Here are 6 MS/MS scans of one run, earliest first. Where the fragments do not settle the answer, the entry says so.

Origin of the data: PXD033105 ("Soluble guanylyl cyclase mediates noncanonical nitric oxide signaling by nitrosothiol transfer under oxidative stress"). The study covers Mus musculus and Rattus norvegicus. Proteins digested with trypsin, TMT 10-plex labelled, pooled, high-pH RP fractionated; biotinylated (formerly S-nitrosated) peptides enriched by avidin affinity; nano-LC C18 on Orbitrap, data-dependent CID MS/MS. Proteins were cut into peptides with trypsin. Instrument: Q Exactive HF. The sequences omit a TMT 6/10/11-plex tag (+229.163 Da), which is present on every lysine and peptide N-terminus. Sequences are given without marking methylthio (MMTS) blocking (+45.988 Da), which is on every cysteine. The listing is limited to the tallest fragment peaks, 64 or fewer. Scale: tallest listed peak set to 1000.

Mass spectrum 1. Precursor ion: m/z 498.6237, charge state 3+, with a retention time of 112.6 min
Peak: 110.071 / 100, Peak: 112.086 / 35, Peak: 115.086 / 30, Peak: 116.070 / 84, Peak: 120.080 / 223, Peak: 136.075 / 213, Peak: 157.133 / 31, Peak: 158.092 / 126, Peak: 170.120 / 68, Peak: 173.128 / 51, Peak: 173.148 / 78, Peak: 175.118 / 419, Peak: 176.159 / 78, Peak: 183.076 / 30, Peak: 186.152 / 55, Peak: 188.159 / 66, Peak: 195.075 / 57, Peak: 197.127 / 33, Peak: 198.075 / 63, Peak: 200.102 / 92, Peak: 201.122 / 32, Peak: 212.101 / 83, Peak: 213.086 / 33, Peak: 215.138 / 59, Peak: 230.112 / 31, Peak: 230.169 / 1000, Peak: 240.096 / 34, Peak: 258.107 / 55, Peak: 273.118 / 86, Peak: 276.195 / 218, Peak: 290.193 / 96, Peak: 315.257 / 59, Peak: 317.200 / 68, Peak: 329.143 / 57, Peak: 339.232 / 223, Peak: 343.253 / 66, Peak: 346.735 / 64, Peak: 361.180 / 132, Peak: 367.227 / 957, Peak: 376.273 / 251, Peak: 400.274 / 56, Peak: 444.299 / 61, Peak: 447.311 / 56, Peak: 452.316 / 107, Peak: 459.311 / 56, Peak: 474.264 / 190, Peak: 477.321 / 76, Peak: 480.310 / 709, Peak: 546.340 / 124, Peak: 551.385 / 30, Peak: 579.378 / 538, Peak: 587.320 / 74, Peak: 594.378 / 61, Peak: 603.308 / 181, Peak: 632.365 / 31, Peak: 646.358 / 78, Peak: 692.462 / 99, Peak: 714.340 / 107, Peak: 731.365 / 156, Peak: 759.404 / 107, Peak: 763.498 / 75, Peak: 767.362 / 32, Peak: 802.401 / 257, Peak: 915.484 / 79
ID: HLVIAQELADR
Match confidence: high, 99%
PTMs: only the fixed ones | Explained intensity: 68% | Bond coverage: 9 of 10 | Order not shown by the fragments: A9-D10
Identified fragments:
y_1 175.118
y_3 361.180
y_4 474.264
y_5 603.308
y_6 731.365
y_7 802.401
y_8 915.484
b_1 367.227
b_2 480.310
b_3 579.378
b_3^2 290.193
b_4 692.462
b_4^2 346.735
b_5 763.498
y_1-17 158.092
y_2-17 273.118
y_6-17 714.340
a_1 339.232
a_2 452.316
a_3 551.385
internal-AQ 200.102
internal-QE-28 230.112
internal-QE-18 240.096
internal-QE 258.107
internal-AQE 329.143
imm(H) 110.071
imm(R-17) 112.086
whole tag 230.169

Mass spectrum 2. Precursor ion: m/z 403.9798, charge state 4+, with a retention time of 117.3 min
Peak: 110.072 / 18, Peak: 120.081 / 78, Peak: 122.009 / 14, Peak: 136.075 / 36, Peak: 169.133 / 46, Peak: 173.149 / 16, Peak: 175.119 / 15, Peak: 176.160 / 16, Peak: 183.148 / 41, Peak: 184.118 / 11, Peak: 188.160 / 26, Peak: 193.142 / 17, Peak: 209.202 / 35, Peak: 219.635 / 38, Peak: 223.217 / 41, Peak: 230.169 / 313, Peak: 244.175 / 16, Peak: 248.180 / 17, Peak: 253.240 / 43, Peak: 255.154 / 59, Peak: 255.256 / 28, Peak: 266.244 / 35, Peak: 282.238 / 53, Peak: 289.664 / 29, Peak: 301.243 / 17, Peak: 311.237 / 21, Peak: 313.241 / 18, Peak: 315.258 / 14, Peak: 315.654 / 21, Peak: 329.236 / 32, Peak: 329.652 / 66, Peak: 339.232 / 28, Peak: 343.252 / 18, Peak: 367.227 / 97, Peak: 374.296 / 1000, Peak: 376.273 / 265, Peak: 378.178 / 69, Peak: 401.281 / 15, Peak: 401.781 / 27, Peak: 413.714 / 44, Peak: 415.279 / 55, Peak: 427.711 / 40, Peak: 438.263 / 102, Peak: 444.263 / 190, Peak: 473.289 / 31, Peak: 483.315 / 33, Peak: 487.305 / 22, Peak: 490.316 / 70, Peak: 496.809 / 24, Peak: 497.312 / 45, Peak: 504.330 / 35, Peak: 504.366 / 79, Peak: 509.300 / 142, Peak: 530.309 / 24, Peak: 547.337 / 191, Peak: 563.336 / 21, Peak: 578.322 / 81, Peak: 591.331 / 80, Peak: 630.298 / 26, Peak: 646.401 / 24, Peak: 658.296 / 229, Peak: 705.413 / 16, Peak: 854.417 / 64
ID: HAACPVLVGNK
Match confidence: high, 99%
PTMs: only the fixed ones | Explained intensity: 43% | Bond coverage: 10 of 10 | Order not shown by the fragments: none
Identified fragments:
y_1 376.273
y_2 490.316
y_3 547.337
y_4 646.401
b_1 367.227
b_1^2 184.118
b_2 438.263
b_2^2 219.635
b_3 509.300
b_3^2 255.154
b_4 658.296
b_4^2 329.652
b_5^2 378.178
b_6 854.417
b_6^2 427.711
y_2-17 473.289
y_3-17 530.309
a_1 339.232
a_4 630.298
imm(H) 110.072
whole tag 230.169

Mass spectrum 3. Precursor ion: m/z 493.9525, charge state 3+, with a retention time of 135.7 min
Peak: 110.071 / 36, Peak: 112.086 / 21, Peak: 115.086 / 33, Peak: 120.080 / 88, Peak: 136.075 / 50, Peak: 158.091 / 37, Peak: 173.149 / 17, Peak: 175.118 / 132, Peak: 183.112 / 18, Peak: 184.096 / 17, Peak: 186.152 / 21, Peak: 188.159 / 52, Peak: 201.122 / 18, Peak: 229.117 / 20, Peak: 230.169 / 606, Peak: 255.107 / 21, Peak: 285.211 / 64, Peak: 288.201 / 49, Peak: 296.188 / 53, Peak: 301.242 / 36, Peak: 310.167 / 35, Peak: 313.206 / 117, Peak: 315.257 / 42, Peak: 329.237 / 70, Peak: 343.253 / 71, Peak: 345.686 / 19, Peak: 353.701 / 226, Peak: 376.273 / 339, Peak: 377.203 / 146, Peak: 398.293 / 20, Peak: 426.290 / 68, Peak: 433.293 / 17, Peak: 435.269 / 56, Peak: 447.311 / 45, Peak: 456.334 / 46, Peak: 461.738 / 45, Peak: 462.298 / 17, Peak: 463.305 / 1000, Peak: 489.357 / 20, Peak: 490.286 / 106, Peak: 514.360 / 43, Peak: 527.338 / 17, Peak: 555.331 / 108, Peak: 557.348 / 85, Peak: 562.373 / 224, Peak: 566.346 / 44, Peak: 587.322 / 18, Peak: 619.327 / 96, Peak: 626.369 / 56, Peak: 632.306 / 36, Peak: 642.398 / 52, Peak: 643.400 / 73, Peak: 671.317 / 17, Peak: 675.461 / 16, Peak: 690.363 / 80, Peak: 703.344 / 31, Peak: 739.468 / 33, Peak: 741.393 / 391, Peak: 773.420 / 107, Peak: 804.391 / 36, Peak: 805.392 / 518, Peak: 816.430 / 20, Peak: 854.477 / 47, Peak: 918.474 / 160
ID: M[Oxidation]LEADLVSK
Match confidence: high, 99%
PTMs: oxidation on M1 | Explained intensity: 64% | Bond coverage: 8 of 8 | Order not shown by the fragments: none
Identified fragments:
y_1 376.273
y_2 463.305
y_3 562.373
y_4 675.461
b_1 377.203
b_2 490.286
b_3 619.327
b_4 690.363
b_5 805.392
b_6 918.474
b_2-64 426.290
b_3-64 555.331
b_4-64 626.369
b_5-64 741.393
b_6-64 854.477
internal-DL-28 201.122
internal-DL 229.117
whole tag 230.169

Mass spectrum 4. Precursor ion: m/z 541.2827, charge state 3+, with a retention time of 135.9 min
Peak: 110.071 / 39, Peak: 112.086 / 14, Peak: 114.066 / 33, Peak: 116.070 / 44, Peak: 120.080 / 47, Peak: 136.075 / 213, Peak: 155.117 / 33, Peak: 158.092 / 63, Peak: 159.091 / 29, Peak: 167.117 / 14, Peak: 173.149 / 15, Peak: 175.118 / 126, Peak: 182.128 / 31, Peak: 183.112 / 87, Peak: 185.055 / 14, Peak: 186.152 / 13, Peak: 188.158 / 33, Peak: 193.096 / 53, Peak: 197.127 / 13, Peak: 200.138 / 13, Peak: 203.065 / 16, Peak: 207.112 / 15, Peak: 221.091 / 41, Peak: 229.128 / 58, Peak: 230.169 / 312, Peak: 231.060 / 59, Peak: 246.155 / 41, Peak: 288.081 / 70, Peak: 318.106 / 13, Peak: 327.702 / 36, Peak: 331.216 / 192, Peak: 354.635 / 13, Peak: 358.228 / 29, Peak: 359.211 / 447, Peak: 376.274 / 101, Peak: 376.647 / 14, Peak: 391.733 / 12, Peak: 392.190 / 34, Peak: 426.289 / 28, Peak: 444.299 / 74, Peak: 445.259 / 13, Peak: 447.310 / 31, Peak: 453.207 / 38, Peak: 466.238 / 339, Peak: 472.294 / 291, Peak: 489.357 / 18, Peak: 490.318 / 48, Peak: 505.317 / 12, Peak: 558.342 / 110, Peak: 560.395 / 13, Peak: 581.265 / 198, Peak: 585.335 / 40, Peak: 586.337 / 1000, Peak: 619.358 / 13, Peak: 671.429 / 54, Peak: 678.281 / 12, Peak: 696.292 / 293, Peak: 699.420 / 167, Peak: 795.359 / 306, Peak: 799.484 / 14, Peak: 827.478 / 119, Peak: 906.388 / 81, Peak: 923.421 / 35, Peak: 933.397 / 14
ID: ELNIQVDDGYAR
Match confidence: high, 99%
PTMs: only the fixed ones | Explained intensity: 84% | Bond coverage: 10 of 11 | Species: Rattus norvegicus | Order not shown by the fragments: G9-Y10
Identified fragments:
y_1 175.118
y_2 246.155
y_4 466.238
y_5 581.265
y_6 696.292
y_7 795.359
y_8 923.421
b_1 359.211
b_2 472.294
b_3 586.337
b_4 699.420
b_5 827.478
y_1-17 158.092
y_2-17 229.128
y_3-17 392.190
y_6-18 678.281
y_8-17 906.388
y_8-18^2 453.207
a_1 331.216
a_2 444.299
a_3 558.342
a_4 671.429
a_5 799.484
internal-GY-28 193.096
internal-DD-28 203.065
internal-GY 221.091
internal-DD 231.060
internal-DDG 288.081
imm(R-17) 112.086
imm(Y) 136.075
whole tag 230.169

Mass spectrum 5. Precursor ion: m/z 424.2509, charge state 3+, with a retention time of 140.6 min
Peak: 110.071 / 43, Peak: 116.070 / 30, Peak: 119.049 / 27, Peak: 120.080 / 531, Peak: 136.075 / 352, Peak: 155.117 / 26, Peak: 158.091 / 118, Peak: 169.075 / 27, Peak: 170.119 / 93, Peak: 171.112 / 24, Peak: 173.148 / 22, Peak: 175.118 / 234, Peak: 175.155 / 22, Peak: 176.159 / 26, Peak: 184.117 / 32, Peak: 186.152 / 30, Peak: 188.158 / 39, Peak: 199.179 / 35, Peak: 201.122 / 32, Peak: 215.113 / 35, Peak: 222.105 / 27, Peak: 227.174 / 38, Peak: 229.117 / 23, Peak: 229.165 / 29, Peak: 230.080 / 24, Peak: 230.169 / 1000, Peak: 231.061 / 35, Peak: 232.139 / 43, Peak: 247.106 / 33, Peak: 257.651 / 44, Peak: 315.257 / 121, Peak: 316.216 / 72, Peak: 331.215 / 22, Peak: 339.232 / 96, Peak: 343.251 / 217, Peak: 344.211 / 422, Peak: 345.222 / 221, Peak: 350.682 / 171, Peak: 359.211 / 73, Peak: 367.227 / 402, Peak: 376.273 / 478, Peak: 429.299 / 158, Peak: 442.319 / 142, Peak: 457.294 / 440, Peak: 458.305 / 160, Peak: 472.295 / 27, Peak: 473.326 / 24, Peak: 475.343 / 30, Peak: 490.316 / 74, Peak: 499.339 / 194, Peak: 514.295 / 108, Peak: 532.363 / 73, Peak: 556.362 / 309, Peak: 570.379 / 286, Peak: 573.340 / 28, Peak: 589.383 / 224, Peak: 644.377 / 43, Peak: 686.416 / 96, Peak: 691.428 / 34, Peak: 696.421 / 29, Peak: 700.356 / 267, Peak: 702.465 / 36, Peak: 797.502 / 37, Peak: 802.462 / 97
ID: HFADIILGR
Match confidence: high, 99%
PTMs: only the fixed ones | Explained intensity: 43% | Bond coverage: 8 of 8 | Species: Rattus norvegicus | Order not shown by the fragments: none
Identified fragments:
y_1 175.118
y_2 232.139
y_3 345.222
y_4 458.305
y_6 686.416
b_1 367.227
b_1^2 184.117
b_2 514.295
b_2^2 257.651
b_4 700.356
b_4^2 350.682
y_1-17 158.091
y_2-17 215.113
a_1 339.232
imm(H) 110.071
imm(F) 120.080
whole tag 230.169

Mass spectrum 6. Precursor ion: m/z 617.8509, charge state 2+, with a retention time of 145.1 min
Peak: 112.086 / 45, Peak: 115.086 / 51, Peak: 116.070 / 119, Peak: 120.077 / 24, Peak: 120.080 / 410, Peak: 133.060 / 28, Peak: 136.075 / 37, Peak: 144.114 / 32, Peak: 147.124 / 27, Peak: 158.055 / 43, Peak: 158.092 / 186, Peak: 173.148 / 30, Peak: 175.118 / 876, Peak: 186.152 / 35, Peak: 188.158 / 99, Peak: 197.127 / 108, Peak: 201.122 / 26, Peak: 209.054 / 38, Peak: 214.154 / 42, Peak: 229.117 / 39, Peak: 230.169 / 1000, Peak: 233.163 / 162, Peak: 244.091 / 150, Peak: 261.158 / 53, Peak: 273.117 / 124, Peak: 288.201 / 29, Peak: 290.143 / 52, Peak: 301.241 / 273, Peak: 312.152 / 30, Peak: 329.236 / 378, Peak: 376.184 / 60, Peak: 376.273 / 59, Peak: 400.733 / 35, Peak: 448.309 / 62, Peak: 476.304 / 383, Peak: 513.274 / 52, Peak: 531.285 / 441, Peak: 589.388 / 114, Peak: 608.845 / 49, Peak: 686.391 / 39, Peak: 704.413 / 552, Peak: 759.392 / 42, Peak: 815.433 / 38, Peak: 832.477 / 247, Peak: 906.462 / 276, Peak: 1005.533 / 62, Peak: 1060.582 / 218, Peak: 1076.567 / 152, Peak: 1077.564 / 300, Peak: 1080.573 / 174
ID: VFLDENLR
Match confidence: low, 60%
Competing matches: VFDLENLR (very low, 15%)
The peaks leave doubt about the order of one residue pair.
Identified fragments, assuming the first:
y_1 175.118
y_2 288.201
y_4 531.285
y_6 759.392
y_7 906.462
b_1 329.236
b_2 476.304
b_3 589.388
b_4 704.413
b_7 1060.582
y_1-17 158.092
y_4-18 513.274
a_1 301.241
a_2 448.309
parent-18^2 608.845
internal-LD-28 201.122
internal-LD 229.117
internal-FL-28 233.163
internal-EN 244.091
internal-FL 261.158
internal-FLD 376.184
imm(R-17) 112.086
imm(F) 120.080
whole tag 230.169